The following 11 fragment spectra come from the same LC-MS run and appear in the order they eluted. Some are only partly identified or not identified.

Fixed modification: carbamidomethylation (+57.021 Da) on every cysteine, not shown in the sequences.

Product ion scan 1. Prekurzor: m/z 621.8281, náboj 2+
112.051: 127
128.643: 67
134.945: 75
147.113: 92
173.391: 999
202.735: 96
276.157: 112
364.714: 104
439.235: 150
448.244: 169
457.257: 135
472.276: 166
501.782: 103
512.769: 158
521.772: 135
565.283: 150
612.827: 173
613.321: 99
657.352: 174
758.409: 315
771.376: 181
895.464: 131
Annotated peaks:
y1: 147.113
y2: 276.157
y8-H2O²⁺: 439.235
y4: 472.276
y9-H2O²⁺: 512.769
y9²⁺: 521.772
y10²⁺: 565.283
prec-H2O²⁺: 612.827
prec-NH3²⁺: 613.321
y6: 657.352
y7: 758.409
b7: 771.376
y8: 895.464
Suggested sequence: ISFHTGQPVEK
Match confidence: 99%
Not ruled out: n/a
Explained intensity: 52%
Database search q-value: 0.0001

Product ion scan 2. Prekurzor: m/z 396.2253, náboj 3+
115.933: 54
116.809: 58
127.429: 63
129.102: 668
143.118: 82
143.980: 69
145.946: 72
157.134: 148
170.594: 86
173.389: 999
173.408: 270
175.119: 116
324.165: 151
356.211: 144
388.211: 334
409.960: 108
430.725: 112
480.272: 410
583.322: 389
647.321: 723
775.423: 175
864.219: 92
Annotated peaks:
y1: 175.119
y5²⁺: 324.165
y6-CH4SO²⁺: 356.211
y6²⁺: 388.211
y8²⁺: 480.272
y5-CH4SO: 583.322
y5: 647.321
y6: 775.423
Suggested sequence: GGIAIKPM(ox)VER
Match confidence: 90%
Not ruled out: n/a
Explained intensity: 46%
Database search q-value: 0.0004

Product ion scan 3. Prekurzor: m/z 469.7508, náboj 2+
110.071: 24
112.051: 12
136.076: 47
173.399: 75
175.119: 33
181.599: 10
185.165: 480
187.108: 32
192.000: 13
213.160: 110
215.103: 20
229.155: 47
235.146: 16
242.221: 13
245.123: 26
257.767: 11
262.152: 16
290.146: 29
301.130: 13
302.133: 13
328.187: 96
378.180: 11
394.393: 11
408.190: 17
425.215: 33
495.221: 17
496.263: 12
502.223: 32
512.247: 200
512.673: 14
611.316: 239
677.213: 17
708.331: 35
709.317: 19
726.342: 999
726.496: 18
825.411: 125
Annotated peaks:
imm(Y): 136.076
y1: 175.119
a2: 185.165
int VS: 187.108
b2: 213.160
int VD: 215.103
y2-NH3: 245.123
y2: 262.152
int DVS: 302.133
b3: 328.187
y3-NH3: 408.190
y3: 425.215
y4-NH3: 495.221
y4: 512.247
y5: 611.316
y6-H2O: 708.331
y6-NH3: 709.317
y6: 726.342
y7: 825.411
Suggested sequence: LVDVSYSR
Match confidence: 99%
Not ruled out: n/a
Explained intensity: 87%
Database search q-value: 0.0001

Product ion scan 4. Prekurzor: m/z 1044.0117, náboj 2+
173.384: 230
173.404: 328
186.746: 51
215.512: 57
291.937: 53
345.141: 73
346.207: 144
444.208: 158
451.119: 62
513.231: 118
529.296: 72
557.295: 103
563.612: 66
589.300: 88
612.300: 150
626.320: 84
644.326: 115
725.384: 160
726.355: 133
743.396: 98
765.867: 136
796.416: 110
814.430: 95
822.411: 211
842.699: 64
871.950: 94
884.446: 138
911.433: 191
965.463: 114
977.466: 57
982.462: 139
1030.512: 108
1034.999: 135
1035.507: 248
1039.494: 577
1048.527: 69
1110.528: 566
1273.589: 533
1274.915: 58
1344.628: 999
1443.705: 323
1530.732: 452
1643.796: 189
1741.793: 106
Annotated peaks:
b4: 345.141
y4: 346.207
b5: 444.208
a6: 529.296
b6: 557.295
y6: 589.300
b7-H2O: 626.320
b7: 644.326
b8-H2O: 725.384
y7: 726.355
b8: 743.396
y16²⁺: 765.867
b9-H2O: 796.416
b9: 814.430
y17²⁺: 822.411
y18²⁺: 871.950
y9: 911.433
y10: 982.462
b11-H2O: 1030.512
prec-H2O²⁺: 1034.999
prec-NH3²⁺: 1035.507
y11: 1039.494
b11: 1048.527
y12: 1110.528
y13: 1273.589
y14: 1344.628
y15: 1443.705
y16: 1530.732
y17: 1643.796
b18: 1741.793
Suggested sequence: ASGEVLSVAYAGAGQHQDAGAK
Match confidence: 99%
Not ruled out: n/a
Explained intensity: 81%
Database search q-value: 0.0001

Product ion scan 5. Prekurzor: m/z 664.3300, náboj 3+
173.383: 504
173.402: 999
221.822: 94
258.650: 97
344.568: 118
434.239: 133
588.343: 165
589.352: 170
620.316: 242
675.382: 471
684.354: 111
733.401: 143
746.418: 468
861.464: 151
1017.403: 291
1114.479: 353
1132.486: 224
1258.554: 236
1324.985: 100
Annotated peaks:
y6: 588.343
y7: 675.382
y8: 746.418
b11-H2O: 1114.479
b11: 1132.486
Suggested sequence: LGLEAMDEGESLASGTALAR
Match confidence: 60%
Not ruled out: n/a

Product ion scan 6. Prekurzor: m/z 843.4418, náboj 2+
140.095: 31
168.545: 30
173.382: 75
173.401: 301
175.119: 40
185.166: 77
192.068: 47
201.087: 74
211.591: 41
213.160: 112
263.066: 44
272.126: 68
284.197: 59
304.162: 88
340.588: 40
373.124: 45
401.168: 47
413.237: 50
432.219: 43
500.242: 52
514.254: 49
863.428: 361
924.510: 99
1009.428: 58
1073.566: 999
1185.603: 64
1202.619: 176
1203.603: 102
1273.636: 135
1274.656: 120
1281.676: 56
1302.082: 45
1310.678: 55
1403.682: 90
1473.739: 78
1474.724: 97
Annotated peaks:
y1: 175.119
a2: 185.166
int AE: 201.087
b2: 213.160
int AEA: 272.126
b3: 284.197
y2: 304.162
int AEAE: 401.168
b4: 413.237
y7²⁺: 432.219
y7: 863.428
y9: 1073.566
y10: 1202.619
y11: 1273.636
y13: 1473.739
Suggested sequence: VLAEAEPIPFSLDER
Match confidence: 99%
Not ruled out: n/a
Explained intensity: 61%
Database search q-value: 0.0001

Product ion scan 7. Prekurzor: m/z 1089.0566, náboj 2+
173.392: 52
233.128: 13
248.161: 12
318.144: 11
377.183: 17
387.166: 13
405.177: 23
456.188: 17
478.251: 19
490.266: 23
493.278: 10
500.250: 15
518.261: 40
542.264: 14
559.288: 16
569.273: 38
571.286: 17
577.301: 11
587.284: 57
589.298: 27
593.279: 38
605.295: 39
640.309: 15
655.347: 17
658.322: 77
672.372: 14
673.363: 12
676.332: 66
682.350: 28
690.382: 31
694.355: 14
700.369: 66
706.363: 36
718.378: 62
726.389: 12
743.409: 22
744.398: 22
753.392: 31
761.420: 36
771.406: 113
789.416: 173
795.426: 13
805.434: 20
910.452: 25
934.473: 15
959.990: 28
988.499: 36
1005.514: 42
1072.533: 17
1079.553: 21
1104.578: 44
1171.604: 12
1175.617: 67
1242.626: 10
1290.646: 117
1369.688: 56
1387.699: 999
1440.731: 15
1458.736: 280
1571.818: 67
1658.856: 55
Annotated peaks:
b13-NH3²⁺: 700.369
b14²⁺: 744.398
y18-NH3²⁺: 988.499
b11-NH3: 1171.604
Suggested sequence: LAVTMNSMLARLDASAEQQK
Match confidence: 60%
Not ruled out: n/a
Probably mixed in: LSGPYSLAPNAVAEVIDTQTK, 2+, precursor 1087.57. Ions: y2 248.161, b5 518.261, b6 605.295, b7 718.378, b8 789.416

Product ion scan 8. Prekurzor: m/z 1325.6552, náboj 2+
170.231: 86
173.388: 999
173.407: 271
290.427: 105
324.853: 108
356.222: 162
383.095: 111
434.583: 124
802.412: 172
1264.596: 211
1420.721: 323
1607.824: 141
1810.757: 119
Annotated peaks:
b3: 356.222
y7: 802.412
y11: 1264.596
y13: 1420.721
Suggested sequence: EILVAAAGDGM(ox)SVGVAEYVAQEELGR
Match confidence: 60%
Not ruled out: n/a

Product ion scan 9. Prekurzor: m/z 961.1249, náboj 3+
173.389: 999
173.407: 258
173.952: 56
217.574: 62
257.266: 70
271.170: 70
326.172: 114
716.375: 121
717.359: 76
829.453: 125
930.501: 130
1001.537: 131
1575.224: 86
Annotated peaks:
b3-H2O: 326.172
y7: 716.375
y8: 829.453
y9: 930.501
y10: 1001.537
Suggested sequence: ITEIDPADALEYECM(ox)LATINAEVGAR
Match confidence: 60%
Not ruled out: n/a

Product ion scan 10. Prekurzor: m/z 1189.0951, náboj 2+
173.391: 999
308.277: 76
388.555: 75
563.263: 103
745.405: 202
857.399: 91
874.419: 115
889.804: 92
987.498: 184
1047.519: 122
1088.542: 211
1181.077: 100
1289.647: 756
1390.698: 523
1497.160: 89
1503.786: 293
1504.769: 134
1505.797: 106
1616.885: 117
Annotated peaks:
y7: 745.405
b8: 874.419
b9: 987.498
y18²⁺: 1047.519
b10: 1088.542
y11: 1289.647
y12: 1390.698
y13: 1503.786
y14: 1616.885
Suggested sequence: SPVGPCYLITPWNFPLAMGTR
Match confidence: 90%
Not ruled out: n/a
Explained intensity: 58%
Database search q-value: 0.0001

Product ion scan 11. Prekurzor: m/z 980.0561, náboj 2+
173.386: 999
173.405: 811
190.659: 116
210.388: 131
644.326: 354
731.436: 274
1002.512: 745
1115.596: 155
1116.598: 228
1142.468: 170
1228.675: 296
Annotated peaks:
y6: 644.326
b6: 731.436
y10: 1002.512
y11: 1115.596
y12: 1228.675
Suggested sequence: LVLEYILLGSLTPDGLDK
Match confidence: 60%
Not ruled out: n/a

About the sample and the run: Organism(s): Ferrimicrobium acidiphilum DSM 19497. Conditions of this sample: run type: fraction series; strain: DSM 19497; material: cells; fraction: basic reverse phase fraction 08. The digestion used trypsin. The instrument was Orbitrap Fusion, and the fragmentation method was HCD.